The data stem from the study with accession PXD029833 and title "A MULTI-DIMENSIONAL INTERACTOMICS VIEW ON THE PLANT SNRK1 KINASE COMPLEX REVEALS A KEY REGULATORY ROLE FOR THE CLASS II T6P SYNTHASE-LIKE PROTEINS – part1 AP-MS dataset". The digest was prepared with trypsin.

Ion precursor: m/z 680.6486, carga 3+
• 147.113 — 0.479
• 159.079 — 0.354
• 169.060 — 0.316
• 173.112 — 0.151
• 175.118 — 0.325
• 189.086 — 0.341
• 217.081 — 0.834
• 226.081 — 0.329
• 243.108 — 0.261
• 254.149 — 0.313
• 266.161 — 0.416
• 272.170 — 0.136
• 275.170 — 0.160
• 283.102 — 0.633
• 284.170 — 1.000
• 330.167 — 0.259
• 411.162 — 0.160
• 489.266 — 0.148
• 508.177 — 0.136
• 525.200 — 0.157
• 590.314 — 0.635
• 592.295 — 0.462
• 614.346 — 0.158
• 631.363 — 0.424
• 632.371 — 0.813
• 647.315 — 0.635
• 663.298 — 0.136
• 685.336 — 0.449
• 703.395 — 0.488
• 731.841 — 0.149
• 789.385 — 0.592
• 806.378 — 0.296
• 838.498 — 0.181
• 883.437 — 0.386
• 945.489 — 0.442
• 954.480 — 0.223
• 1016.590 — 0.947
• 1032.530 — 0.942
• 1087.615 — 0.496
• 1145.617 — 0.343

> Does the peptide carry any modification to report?
No modification to report.

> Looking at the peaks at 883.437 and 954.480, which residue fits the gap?
The difference is 71.043, which corresponds to alanine (A), residue mass 71.037.

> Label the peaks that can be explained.
147.113 -> y1 | 159.079 -> a2 | 169.060 -> b2-H2O | 266.161 -> y2-H2O | 283.102 -> b3-H2O | 284.170 -> y2 | 411.162 -> b4-H2O | 525.200 -> b5-H2O | 592.295 -> y10^2 | 647.315 -> y5 | 685.336 -> y11^2 | 806.378 -> y13^2 | 883.437 -> y7 | 954.480 -> y8

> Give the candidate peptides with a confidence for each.
EGNQNQWTQAHVFTDHK [99%]